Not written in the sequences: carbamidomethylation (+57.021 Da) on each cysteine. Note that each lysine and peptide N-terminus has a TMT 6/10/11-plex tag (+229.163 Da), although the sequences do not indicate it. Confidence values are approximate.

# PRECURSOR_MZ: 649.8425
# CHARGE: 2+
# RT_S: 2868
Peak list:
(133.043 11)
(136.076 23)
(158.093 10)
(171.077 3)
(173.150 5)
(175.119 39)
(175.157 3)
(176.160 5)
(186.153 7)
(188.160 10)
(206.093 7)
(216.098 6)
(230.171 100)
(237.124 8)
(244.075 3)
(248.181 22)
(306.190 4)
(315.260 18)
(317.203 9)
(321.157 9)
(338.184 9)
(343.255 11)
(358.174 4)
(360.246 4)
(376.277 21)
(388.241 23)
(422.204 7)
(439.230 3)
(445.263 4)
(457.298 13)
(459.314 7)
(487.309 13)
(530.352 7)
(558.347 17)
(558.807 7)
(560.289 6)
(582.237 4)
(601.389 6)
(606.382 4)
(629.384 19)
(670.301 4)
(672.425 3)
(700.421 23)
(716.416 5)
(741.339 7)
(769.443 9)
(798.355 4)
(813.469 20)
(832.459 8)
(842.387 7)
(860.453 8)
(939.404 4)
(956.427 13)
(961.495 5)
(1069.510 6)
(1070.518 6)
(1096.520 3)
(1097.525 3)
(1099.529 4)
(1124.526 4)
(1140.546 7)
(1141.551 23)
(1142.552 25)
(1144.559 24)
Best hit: LNTAACTYR [very strong]
Mods: only the fixed ones | Monoisotopic mass: 1297.6652 Da | Precursor error: +4.1 ppm | Explained intensity: 55% | Protein's organism: Mus musculus
Ion assignments: 230.171 -> intact tag | 175.119 -> y1 | 700.421 -> b5 | 136.076 -> immonium Y | 629.384 -> b4 | 315.260 -> a1 | 558.347 -> b3 | 956.427 -> y8 | 457.298 -> b2 | 343.255 -> b1 | 133.043 -> immonium C(cam) | 158.093 -> y1-NH3 | 321.157 -> y2-NH3 | 338.184 -> y2 | 860.453 -> b6 | 832.459 -> a6 | 842.387 -> y7 | 530.352 -> a3 | 741.339 -> y6 | 422.204 -> y3-NH3 | 601.389 -> a4 | 961.495 -> b7 | 358.174 -> internal NTAA | 670.301 -> y5 | 582.237 -> y4-NH3 | 939.404 -> y8-NH3 | 439.230 -> y3 | 672.425 -> a5

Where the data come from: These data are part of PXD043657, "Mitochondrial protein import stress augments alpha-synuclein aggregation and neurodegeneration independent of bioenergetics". Material from Mus musculus was analysed. Sample conditions: material: spinal cord, Triton X-100 insoluble fraction; extract: 0.5% Triton X-100 insoluble fraction. The enzyme used for digestion was trypsin. These spectra were measured on Orbitrap Fusion Lumos.